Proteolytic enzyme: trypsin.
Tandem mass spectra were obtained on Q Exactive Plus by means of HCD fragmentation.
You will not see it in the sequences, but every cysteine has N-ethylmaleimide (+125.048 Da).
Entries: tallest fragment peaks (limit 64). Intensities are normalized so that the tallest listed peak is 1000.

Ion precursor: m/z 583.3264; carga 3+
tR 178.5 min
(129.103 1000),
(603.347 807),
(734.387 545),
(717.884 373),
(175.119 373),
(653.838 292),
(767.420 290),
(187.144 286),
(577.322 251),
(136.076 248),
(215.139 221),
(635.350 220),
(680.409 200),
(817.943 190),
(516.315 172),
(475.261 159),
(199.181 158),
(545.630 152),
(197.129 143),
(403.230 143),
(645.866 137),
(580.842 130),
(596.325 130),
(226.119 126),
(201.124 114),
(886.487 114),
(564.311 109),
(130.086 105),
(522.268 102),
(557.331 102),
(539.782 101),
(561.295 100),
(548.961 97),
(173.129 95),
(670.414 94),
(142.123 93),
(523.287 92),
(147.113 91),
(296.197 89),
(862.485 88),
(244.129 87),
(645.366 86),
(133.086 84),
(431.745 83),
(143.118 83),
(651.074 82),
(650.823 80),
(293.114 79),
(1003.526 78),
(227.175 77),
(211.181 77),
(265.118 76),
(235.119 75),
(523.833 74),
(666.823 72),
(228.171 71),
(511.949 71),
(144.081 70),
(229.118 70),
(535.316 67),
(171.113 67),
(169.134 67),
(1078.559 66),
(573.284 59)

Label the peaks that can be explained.
- y1, 175.119
- y3, 403.230
- y4, 516.315
- y5, 603.347
- y6, 734.387
- y7, 862.485
- y7^2, 431.745
- y9, 1078.559
- y9^2, 539.782
- y10^2, 596.325
- y11^2, 653.838
- y12^2, 717.884
- y13^2, 767.420
- y13^3, 511.949
- y14^2, 817.943
- y14^3, 545.630
- b2, 215.139
- b5, 557.331
- b6, 670.414
- b8, 886.487
- b2-18, 197.129
- b3-18, 296.197
- b10-18^2, 564.311
- a2, 187.144
- prec-18^3, 577.322
- int. TV-28, 173.129
- int. LL-28, 199.181
- int. TV, 201.124
- int. LL, 227.175
- int. VK, 228.171
- int. DI, 229.118
- int. KD, 244.129

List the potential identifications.
LTVKDITDKMSLLDR
Match probability: 99%